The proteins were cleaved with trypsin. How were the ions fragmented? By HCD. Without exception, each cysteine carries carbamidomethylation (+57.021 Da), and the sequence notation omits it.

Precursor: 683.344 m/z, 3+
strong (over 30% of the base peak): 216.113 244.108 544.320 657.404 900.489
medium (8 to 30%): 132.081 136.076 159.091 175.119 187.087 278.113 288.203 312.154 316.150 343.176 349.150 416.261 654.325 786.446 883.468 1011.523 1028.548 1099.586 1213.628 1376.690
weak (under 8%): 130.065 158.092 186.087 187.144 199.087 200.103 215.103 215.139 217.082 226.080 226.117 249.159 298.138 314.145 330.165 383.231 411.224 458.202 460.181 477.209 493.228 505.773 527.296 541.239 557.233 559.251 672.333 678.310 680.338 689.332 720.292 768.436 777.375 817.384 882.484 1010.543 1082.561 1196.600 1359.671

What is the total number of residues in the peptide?
17 residues long.

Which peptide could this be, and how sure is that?
GWVDTIYNAQNQ(deam)LQQLR (0.95)

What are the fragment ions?
imm. Y at 136.076; y1-NH3 at 158.092; imm. W at 159.091; y1 at 175.119; NA internal at 186.087; TI-CO internal at 187.144; AQ internal at 200.103; VD internal at 215.103; TI internal at 215.139; a2 at 216.113; DT internal at 217.082; b2 at 244.108; YN internal at 278.113; y2 at 288.203; VDT-H2O internal at 298.138; DTI-H2O internal at 312.154; NAQ internal at 314.145; VDT internal at 316.150; DTI internal at 330.165; b3 at 343.176; YNA internal at 349.150; y3 at 416.261; b4 at 458.202; YNAQ internal at 477.209; DTIY internal at 493.228; y4-NH3 at 527.296; b5-H2O at 541.239; y4 at 544.320; b5 at 559.251; b6-H2O at 654.325; y5 at 657.404; b6 at 672.333; y11-NH3²⁺ at 680.338; y6 at 786.446; b7-H2O at 817.384; y7-NH3 at 883.468; y7 at 900.489; y8-NH3 at 1011.523; y8 at 1028.548; y9-NH3 at 1082.561; y9 at 1099.586; y10-NH3 at 1196.600; y10 at 1213.628; y11-NH3 at 1359.671; y11 at 1376.690

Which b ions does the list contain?
b2, b3, b4, b5 and b6.